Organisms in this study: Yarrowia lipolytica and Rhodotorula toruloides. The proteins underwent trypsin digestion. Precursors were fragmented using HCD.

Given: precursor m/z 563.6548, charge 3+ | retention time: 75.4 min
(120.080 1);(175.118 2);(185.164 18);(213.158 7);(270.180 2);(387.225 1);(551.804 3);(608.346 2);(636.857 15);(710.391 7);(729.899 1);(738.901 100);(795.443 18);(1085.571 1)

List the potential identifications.
VLGFGLSLERPTMIR
Confidence in the match: 0.99

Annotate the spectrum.
F immonium (120.080); y1 (175.118); a2 (185.164); b2 (213.158); b3 (270.180); y6 2+ (387.225); y9 2+ (551.804); y10 2+ (608.346); y11 2+ (636.857); y12 2+ (710.391); y13-H2O 2+ (729.899); y13 2+ (738.901); y14 2+ (795.443); y9-NH3 (1085.571)

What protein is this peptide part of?
phenylalanine--tRNA ligase (Rt10032_c01g0063, A0A511K7R0, Rhodotorula toruloides), residues 483 to 497 (other genes whose proteins hold it: 2).